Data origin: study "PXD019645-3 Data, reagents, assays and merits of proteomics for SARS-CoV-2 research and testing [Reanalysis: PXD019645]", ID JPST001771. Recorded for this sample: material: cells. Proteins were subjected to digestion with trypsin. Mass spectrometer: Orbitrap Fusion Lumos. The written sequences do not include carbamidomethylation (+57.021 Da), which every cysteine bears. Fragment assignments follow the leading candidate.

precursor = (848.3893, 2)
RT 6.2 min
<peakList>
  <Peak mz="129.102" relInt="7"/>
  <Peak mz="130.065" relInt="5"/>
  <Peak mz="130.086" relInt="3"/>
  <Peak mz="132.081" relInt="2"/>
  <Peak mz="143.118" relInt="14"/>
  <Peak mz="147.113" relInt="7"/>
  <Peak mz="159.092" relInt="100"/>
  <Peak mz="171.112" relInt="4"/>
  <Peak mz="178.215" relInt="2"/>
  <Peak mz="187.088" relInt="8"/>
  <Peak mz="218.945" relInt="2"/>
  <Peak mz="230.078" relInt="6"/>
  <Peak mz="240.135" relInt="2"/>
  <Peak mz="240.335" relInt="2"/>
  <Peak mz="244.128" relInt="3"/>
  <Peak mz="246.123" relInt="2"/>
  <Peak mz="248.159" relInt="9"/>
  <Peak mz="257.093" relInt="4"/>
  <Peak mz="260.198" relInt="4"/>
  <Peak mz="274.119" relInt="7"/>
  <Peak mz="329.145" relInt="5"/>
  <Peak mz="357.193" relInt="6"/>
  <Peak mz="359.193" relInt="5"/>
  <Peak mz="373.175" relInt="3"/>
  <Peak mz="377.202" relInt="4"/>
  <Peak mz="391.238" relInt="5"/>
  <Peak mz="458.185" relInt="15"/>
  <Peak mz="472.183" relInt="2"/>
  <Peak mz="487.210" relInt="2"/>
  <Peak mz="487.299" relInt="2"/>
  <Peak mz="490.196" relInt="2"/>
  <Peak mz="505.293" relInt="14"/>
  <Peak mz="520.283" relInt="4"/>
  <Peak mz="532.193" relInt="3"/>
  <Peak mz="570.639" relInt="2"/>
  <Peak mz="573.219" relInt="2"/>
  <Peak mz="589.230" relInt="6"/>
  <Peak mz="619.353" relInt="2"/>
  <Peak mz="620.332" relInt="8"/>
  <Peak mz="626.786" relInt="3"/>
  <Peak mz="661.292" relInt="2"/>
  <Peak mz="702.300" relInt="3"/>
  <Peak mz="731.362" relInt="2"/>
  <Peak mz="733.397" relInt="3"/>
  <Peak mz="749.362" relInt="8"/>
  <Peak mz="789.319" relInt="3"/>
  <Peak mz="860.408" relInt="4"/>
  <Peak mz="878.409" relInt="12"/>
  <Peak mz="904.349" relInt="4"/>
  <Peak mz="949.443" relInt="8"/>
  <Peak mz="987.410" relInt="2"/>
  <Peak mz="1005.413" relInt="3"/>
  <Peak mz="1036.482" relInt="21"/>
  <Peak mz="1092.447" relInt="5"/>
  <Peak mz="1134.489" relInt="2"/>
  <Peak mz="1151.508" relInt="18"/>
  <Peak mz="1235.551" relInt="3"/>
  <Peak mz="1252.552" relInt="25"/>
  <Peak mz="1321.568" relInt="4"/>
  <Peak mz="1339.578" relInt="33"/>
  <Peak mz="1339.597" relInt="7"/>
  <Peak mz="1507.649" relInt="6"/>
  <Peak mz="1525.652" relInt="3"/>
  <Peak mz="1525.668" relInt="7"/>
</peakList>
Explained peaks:
147.11 → y(1)
248.16 → y(2)
377.20 → y(3)
505.29 → y(4)
620.33 → y(5)
749.36 → y(6)
878.41 → y(7)
949.44 → y(8)
1036.48 → y(9)
1151.51 → y(10)
1252.55 → y(11)
626.79 → y(11)^2
1339.58 → y(12)
1525.67 → y(13)
171.11 → b(2)
357.19 → b(3)
129.10 → y(1)-H2O
130.09 → y(1)-NH3
359.19 → y(3)-H2O
731.36 → y(6)-H2O
860.41 → y(7)-H2O
1134.49 → y(10)-NH3
1235.55 → y(11)-NH3
1321.57 → y(12)-H2O
661.29 → y(12)-H2O^2
1507.65 → y(13)-H2O
143.12 → a(2)
244.13 → internal DK
246.12 → internal WS-CO
274.12 → internal WS
490.20 → internal WSTD
159.09 → imm W
Leading candidate: GLWSTDSAEEDKETK - 99%
PTMs: none
Monoisotopic mass: 1694.7635 Da
Intensity explained: 74%
Bonds covered: 13 of 14
Residues the ladder does not order: G1-L2